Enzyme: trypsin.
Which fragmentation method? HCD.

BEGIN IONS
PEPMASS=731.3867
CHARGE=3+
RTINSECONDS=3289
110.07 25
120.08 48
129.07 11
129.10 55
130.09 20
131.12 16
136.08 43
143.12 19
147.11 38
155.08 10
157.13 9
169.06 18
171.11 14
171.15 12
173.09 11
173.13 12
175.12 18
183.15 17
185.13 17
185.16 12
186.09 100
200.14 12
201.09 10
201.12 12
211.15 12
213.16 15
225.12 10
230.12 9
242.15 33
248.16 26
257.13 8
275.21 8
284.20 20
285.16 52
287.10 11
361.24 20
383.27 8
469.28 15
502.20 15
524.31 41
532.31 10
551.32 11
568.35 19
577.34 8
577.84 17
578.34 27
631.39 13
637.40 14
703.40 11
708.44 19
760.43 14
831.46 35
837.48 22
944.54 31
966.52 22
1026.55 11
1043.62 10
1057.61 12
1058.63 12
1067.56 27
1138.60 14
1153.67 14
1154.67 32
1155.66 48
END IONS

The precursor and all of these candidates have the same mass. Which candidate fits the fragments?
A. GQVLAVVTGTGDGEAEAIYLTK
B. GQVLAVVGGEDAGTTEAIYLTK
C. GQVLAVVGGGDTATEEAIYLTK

Answer: C
The b and y ions that match come to 11 for A, 11 for B and 14 for C.

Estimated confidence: almost certain, 99%
Peak assignments:
147.11: y1+
248.16: y2+
361.24: y3+
524.31: y4+
637.40: y5+
708.44: y6+
837.48: y7+
966.52: y8+
1067.56: y9+
1138.60: y10+
186.09: b2+
285.16: b3+
469.28: b5+
568.35: b6+
129.10: y1-H2O+
130.09: y1-NH3+
169.06: b2-NH3+
551.32: b6-NH3+
284.20: int VLA
287.10: int GGGD
383.27: int VLAV
136.08: Imm-Y